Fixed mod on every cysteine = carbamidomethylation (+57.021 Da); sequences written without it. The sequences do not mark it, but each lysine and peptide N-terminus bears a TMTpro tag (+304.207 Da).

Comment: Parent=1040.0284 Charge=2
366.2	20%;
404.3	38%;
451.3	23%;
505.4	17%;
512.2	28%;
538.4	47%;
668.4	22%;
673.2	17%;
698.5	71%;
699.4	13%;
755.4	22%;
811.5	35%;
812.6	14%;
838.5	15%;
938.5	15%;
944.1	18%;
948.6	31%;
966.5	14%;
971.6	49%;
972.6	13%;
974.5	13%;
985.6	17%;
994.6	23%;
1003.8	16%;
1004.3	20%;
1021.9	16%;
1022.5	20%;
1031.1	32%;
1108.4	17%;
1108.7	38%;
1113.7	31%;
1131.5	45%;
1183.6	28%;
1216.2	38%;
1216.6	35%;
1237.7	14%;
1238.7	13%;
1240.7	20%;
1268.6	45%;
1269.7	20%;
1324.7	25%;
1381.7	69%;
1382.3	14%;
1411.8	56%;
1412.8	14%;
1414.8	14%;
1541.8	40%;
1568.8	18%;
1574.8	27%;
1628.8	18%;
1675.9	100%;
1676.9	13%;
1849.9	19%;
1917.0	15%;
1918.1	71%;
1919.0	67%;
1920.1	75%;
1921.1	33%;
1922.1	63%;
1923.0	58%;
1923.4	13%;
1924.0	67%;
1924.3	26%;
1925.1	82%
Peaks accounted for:
  451.3 y1 +K
  538.4 y2 +S
  698.5 y3 +C
  811.5 y4 +L
  948.6 y5 +H
  1108.7 y6 +C
  1237.7 y7 +E
  1324.7 y8 +S
  1411.8 y9 +S
  1574.8 y10 +Y
  1675.9 y11 +T
  838.5 y11²⁺
  404.3 b1 +V
  505.4 b2 +T
  668.4 b3 +Y
  755.4 b4 +S
  971.6 b6 +SE
  1131.5 b7 +C
  1268.6 b8 +H
  1381.7 b9 +L
  1541.8 b10 +C
  1628.8 b11 +S
  1031.1 precursor-H2O²⁺
  699.4 y3 M+1
  812.6 y4 M+1
  972.6 b6 M+1
  1238.7 y7 M+1
  1269.7 b8 M+1
  1412.8 y9 M+1
  1676.9 y11 M+1
Putative IDs:
#1 VTYSSECHLCSK (confidence 0.99)
Modifications: only the fixed ones
Formula: C76[13C]14H145N19[15N]4O28S2
Calculated mass: 2078.0422 Da
Error: +0.0 ppm
Neutral mass: 2078.042 Da
Stretches of unproven order: none

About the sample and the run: The analysed material came from Macaca mulatta. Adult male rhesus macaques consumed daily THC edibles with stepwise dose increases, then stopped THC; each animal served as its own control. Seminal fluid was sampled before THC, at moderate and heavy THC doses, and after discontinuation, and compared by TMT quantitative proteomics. Sample details: run type: fraction series; material: seminal fluid; mixed conditions: pre-THC, moderate THC, heavy THC and post-discontinuation samples plus pooled reference. Proteins were cut into peptides with trypsin. Measured on Orbitrap Fusion. Low-resolution MS/MS; allow 0.5 m/z on fragment masses.